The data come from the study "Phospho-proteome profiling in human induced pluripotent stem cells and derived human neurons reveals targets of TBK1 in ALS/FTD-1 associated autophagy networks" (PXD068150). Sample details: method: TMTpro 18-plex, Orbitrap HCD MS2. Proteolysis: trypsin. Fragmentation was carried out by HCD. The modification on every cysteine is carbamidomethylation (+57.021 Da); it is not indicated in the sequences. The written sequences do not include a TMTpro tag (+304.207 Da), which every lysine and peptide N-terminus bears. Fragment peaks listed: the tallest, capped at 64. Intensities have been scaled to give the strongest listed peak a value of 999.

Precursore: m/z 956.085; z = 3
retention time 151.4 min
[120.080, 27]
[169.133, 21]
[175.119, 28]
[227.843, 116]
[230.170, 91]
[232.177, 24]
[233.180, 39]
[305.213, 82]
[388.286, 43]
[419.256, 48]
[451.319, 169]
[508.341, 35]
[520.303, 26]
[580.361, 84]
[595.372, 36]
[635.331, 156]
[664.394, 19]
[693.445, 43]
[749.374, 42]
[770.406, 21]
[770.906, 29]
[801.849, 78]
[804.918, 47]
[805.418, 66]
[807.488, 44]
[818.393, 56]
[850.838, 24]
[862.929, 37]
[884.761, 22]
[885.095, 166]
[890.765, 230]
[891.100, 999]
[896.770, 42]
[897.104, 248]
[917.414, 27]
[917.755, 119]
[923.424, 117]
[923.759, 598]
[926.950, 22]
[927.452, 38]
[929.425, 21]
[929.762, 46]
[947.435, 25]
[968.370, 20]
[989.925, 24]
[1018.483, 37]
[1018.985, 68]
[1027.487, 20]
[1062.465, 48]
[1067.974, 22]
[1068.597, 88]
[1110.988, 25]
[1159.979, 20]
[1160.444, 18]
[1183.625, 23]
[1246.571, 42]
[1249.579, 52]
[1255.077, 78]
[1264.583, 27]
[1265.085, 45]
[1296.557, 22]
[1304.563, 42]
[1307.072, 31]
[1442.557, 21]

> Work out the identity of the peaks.
mz,ion
451.319,y1
580.361,y2
693.445,y3
807.488,y4
1068.597,y6
1183.625,y7
770.406,y10++
419.256,b1
520.303,b2
635.331,b3
749.374,b4
1160.444,b7
804.918,y11-H3PO4++
926.950,y13-H3PO4++
818.393,b5-H3PO4
947.435,b6-H3PO4
1062.465,b7-H3PO4
850.838,b12-H3PO4++
923.424,parent-H3PO4+++
120.080,immonium F
305.213,whole tag
770.906,y10++ M+1
805.418,y11-H3PO4++ M+1
927.452,y13-H3PO4++ M+1

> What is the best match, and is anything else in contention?
NTDNS(ph)EDS(ph)RAEDNFNLEK
Match probability: 0.99
Next best: none found

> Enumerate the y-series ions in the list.
y1, y2, y3, y4, y6, y7 and y10.

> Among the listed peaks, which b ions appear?
b1, b2, b3, b4 and b7.